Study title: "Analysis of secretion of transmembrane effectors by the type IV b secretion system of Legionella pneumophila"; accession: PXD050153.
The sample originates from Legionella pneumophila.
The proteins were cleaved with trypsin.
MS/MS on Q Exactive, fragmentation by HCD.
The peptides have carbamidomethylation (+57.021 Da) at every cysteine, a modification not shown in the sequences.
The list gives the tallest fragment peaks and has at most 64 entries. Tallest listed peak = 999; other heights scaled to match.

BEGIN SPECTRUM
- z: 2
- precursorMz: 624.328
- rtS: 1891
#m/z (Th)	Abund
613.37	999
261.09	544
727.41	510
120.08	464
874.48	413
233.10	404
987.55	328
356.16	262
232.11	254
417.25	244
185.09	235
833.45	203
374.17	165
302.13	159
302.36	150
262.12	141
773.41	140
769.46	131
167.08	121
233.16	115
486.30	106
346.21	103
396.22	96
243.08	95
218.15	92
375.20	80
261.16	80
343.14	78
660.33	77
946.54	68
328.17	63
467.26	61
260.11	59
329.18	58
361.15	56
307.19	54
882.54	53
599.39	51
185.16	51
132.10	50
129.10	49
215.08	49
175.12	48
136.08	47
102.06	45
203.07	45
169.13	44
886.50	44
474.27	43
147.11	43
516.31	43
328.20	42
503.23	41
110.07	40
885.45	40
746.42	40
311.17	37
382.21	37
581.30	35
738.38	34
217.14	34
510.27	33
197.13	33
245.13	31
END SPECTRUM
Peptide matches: {"EMLFNPVAQAK": 0.99}
Modified residues: none
Theoretical neutral mass: 1246.6380 Da
Matched intensity: 69%
Bonds covered: 9 of 10
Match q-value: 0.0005
Measured neutral mass: 1246.641 Da
Matched peaks:
102.06 → a1
120.08 → imm. F
129.10 → y1-18
147.11 → y1
169.13 → PV-28 internal
197.13 → PV internal
217.14 → ML-28 internal
218.15 → y2
233.10 → a2
233.16 → LF-28 internal
243.08 → b2-18
245.13 → ML internal
261.09 → b2
261.16 → LF internal
262.12 → FN internal
307.19 → y6^2+
311.17 → NPV internal
328.20 → y3-18
329.18 → y3-17
346.21 → y3
356.16 → b3-18
374.17 → b3
375.20 → LFN internal
382.21 → NPVA internal
396.22 → PVAQ internal
417.25 → y4
467.26 → PVAQA internal
503.23 → b4-18
516.31 → y5
613.37 → y6
727.41 → y7
874.48 → y8
987.55 → y9